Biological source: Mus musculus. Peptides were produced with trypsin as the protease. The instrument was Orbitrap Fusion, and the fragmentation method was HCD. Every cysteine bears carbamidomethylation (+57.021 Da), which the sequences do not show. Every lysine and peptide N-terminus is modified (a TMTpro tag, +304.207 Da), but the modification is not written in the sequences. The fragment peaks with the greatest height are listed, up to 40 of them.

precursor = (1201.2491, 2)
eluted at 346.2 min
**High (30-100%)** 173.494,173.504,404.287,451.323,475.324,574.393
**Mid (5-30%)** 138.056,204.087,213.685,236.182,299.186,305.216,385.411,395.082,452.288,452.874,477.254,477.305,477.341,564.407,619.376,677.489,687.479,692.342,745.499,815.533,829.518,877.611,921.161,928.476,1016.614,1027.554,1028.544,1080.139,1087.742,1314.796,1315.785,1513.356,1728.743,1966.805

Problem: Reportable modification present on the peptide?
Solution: No, none to report.

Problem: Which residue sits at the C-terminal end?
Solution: K (lysine).

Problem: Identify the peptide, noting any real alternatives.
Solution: VAVLGASGGIGQPLSLLLK
Confidence in the match: 0.90
Could also be: nothing close

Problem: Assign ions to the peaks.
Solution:
| m/z | ion |
|---|---|
| 305.216 | cleaved tag |
| 404.287 | b1 |
| 451.323 | y1 |
| 475.324 | b2 |
| 564.407 | y2 |
| 574.393 | b3 |
| 677.489 | y3 |
| 687.479 | b4 |
| 815.533 | b6 |
| 829.518 | y14++ |
| 877.611 | y5 |
| 1016.614 | b9 |
| 1087.742 | y7 |

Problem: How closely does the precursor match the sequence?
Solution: Using the theoretical m/z of 1201.2555, one obtains an error of -5.4 ppm.

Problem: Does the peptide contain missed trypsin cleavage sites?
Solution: Zero missed sites.

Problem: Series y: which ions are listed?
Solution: y1, y2, y3, y5, y7 and y14.